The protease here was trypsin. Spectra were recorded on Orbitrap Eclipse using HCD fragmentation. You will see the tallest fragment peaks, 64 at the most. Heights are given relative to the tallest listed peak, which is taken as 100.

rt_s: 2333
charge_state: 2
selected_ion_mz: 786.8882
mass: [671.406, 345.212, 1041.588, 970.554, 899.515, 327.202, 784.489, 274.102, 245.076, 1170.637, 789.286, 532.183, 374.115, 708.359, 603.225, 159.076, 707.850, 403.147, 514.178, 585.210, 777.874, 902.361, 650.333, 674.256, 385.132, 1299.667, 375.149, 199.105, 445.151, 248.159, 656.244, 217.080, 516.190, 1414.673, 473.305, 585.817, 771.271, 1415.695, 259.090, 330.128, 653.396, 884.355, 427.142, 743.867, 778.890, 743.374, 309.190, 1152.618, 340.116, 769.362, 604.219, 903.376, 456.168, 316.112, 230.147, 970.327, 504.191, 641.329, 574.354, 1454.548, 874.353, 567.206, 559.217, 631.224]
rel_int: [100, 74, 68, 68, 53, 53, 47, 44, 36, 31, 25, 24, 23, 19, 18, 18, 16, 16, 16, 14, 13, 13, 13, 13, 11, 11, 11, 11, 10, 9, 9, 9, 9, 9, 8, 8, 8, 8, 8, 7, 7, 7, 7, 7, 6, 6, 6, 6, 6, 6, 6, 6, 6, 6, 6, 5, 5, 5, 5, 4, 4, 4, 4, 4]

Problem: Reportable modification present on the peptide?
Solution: None.

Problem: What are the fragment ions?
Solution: y2+ (248.16), y3+ (345.21), y4+ (473.31), y5+ (574.35), y6+ (671.41), y7+ (784.49), y8+ (899.52), y9+ (970.55), y10+ (1041.59), y11+ (1170.64), y11++ (585.82), y12+ (1299.67), y12++ (650.33), y13++ (707.85), y14++ (743.37), b2+ (159.08), b3+ (274.10), b4+ (403.15), b5+ (532.18), b6+ (603.23), b7+ (674.26), b8+ (789.29), b9+ (902.36), y2-H2O+ (230.15), y3-H2O+ (327.20), y6-H2O+ (653.40), y11-H2O+ (1152.62), y12-H2O++ (641.33), b4-H2O+ (385.13), b5-H2O+ (514.18), b6-H2O+ (585.21), b7-H2O+ (656.24), b8-H2O+ (771.27), b9-H2O+ (884.36), a4+ (375.15), a5+ (504.19), prec-H2O++ (777.87), internal PT (199.11), internal DE-CO (217.08), internal DE (245.08), internal EE (259.09), internal ADE (316.11), internal EEA (330.13), internal DEE (374.12), internal ADEE (445.15)

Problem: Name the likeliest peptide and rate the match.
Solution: SADEEAADLPTKPTK (high)

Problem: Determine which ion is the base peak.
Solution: mz=671.406; ion=y6+; description=the last 6 residues (PTKPTK), charge 1+